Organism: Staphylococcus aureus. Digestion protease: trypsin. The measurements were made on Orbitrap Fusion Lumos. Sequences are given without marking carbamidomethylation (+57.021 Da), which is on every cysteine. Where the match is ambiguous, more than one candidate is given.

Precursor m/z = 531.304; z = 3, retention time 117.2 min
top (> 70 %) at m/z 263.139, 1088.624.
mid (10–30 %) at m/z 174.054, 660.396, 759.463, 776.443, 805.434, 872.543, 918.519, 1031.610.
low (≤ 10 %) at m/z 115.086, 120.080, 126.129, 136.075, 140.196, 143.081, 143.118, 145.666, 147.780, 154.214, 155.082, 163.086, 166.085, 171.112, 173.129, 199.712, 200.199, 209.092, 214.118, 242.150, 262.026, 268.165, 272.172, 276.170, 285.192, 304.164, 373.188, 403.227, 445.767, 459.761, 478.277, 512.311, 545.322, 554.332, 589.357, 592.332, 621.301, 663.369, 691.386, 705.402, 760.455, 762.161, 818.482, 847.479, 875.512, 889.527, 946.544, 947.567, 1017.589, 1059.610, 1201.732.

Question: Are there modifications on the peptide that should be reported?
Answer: The answer is no.

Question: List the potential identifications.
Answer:
#1 AAAVQIHNLLGIQPF [0.99]

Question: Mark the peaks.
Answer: 115.086 is a2+; 120.080 is imm F; 143.081 is b2+; 143.118 is int AV-CO; 166.085 is y1+; 171.112 is int AV; 214.118 is b3+; 242.150 is int QI; 263.139 is y2+; 373.188 is y3-H2O+; 403.227 is b8++; 459.761 is b9++; 478.277 is int VQIH; 554.332 is b6+; 691.386 is b7+; 705.402 is b14-NH3++; 805.434 is b8+; 918.519 is b9+; 1031.610 is b10+; 1088.624 is b11+

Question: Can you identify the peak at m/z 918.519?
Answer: m/z 918.519 is due to b9+, that is, the first 9 residues (AAAVQIHNL), charge 1+.

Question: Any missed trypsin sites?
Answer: Count: 0.

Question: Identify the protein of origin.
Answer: Hydroxymethylglutaryl-CoA synthase (mvaS, A0A380DX60), residues 87 to 101; number of other genes with the same peptide: 1.

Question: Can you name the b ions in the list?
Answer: b2, b3, b6, b7, b8, b9, b10 and b11.